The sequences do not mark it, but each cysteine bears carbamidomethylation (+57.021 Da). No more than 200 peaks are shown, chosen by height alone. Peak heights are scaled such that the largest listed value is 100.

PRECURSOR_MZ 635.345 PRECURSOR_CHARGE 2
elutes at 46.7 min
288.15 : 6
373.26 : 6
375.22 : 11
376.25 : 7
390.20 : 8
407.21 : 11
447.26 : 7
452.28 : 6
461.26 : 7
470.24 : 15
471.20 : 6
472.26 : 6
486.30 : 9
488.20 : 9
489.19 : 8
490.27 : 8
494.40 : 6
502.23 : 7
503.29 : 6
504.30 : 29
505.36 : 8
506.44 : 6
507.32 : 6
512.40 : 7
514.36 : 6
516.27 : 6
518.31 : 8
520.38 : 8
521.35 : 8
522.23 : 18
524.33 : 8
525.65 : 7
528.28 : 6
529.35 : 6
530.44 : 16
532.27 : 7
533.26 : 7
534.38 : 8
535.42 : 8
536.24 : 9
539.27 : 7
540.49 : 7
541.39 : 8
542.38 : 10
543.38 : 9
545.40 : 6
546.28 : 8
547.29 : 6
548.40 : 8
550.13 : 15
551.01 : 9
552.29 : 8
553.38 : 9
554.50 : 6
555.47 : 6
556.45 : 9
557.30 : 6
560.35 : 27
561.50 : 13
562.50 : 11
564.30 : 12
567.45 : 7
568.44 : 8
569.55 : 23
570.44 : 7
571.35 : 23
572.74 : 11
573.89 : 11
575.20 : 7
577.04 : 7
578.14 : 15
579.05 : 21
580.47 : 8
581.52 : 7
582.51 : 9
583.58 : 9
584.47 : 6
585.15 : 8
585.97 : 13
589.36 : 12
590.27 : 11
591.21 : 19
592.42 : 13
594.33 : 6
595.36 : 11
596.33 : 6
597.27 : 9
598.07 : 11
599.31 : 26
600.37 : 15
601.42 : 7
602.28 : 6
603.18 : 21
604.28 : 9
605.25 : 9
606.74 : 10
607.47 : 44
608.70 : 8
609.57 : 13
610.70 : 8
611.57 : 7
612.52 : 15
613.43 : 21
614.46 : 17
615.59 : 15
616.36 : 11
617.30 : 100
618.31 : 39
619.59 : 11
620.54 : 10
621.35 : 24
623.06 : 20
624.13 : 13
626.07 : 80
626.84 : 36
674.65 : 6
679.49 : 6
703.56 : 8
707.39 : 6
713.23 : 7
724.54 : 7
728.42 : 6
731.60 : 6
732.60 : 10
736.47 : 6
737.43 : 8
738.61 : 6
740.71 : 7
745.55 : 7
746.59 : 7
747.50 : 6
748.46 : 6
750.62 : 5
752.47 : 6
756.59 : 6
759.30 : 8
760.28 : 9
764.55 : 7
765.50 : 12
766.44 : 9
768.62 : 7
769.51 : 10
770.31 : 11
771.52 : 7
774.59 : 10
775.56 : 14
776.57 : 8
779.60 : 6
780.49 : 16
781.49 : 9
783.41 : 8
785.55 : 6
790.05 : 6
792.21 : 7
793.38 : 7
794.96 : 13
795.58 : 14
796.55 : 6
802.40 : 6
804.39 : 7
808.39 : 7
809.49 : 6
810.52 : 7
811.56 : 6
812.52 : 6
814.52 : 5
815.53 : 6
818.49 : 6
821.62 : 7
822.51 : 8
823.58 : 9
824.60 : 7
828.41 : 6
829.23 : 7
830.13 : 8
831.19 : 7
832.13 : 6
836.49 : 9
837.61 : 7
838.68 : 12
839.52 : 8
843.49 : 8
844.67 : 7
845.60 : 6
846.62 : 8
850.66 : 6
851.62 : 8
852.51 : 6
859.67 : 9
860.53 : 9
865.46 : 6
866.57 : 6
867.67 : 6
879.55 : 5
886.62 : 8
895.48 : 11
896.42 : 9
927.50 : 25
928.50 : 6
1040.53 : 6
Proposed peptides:
- SAAIFYLESLR: 0.99
Intensity explained: 17%
Observed mass: 1268.675 Da
Assigned peaks: 288.15 is y2, 375.22 is y3, 490.27 is b5, 504.30 is y4, 505.36 is y4 isotope, 617.30 is y5, 618.31 is y5 isotope, 626.07 is precursor-H2O^2+, 780.49 is y6, 781.49 is y6 isotope, 895.48 is b8, 927.50 is y7, 928.50 is y7 isotope

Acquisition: Sample details: run type: standard; material: synthetic tryptic peptide pool. Instrument: Orbitrap Fusion ETD, CID. Expect fragment mass errors of up to 0.5 m/z. These are synthetic peptides, not a digest.